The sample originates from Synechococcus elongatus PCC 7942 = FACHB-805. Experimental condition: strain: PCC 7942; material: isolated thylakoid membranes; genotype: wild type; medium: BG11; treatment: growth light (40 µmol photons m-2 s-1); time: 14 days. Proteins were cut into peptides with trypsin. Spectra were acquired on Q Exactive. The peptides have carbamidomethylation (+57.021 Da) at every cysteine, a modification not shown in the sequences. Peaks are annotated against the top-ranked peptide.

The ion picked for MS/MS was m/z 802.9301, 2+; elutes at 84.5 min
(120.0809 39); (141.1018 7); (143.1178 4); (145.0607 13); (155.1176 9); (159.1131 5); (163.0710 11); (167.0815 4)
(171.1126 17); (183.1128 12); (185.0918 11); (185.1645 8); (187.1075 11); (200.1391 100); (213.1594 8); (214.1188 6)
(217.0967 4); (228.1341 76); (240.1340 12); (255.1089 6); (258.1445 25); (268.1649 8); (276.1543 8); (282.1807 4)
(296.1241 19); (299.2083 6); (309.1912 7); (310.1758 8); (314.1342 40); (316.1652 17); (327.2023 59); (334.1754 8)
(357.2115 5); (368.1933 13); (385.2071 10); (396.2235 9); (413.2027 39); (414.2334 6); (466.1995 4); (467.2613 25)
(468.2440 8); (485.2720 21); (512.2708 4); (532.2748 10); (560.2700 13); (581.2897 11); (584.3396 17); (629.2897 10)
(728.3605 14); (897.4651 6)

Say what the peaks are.
a2 = 200.14, b2 = 228.13, b3 = 327.20, internal-PSE = 314.13, imm F = 120.08, internal-VPSE = 413.20, b5-H2O = 467.26, y3-H2O = 258.14, b5 = 485.27, internal-PSE-H2O = 296.12, internal-AV = 171.11, internal-VFS-H2O = 316.17, b6 = 584.34, internal-PSEVF = 560.27, y2-H2O = 145.06, internal-VS = 187.11, y2 = 163.07, internal-PS = 185.09, b4-H2O = 396.22, b3-NH3 = 310.18, internal-VFS = 334.18, internal-AVP = 268.16, internal-LV = 213.16, b5-NH3 = 468.24, y3 = 276.15, internal-LV-CO = 185.16, b3-H2O = 309.19, b9 = 897.47, a3 = 299.21, b4 = 414.23, internal-VS-CO = 159.11, y4-H2O = 357.21, internal-AV-CO = 143.12, internal-PS-H2O = 167.08

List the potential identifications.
{"NLVSAVPSEVFSVLGS": "99%"}

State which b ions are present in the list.
b2, b3, b4, b5, b6 and b9.